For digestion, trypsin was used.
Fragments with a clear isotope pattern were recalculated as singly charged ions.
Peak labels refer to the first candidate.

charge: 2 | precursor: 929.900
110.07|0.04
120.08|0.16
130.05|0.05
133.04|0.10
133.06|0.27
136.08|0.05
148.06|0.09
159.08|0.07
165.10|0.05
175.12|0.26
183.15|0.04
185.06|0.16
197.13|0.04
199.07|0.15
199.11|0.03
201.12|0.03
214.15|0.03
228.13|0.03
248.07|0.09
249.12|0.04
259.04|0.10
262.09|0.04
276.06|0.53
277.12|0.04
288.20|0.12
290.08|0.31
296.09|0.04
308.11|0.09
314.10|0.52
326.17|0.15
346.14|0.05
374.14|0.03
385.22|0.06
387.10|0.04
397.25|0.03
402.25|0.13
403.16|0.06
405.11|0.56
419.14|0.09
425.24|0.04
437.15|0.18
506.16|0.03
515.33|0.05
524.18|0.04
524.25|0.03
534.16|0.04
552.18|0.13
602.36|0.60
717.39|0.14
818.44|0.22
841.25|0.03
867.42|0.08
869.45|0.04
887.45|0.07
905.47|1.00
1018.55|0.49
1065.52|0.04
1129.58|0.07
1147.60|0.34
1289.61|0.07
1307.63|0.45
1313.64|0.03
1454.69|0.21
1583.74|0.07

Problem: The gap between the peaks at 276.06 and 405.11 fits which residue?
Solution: Observed difference: 129.05. Matching residue: glutamate (E). Residue mass: 129.04.

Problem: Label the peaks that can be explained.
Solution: Imm-F = 120.08, Imm-C(cam) = 133.04, y1 = 175.12, int IS = 201.12, int LN = 228.13, a2 = 248.07, int EF-28 = 249.12, int C[+57.0215]E-28 = 262.09, b2 = 276.06, int EF = 277.12, y2 = 288.20, int C[+57.0215]E = 290.08, int FC[+57.0215] = 308.11, y3-17 = 385.22, b3-18 = 387.10, y3 = 402.25, int C[+57.0215]EI = 403.16, b3 = 405.11, int C[+57.0215]EF-18 = 419.14, int C[+57.0215]EF = 437.15, y4 = 515.33, a4 = 524.18, b4-18 = 534.16, b4 = 552.18, y5 = 602.36, y6 = 717.39, y7 = 818.44, b6 = 841.25, y8-18 = 887.45, y8 = 905.47, y9 = 1018.55, y10-18 = 1129.58, y10 = 1147.60, y11-18 = 1289.61, y11 = 1307.63, y12 = 1454.69, y13 = 1583.74

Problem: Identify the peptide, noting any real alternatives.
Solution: {"DC[+57.0215]EFC[+57.0215]EISTDSLNIR": 0.99}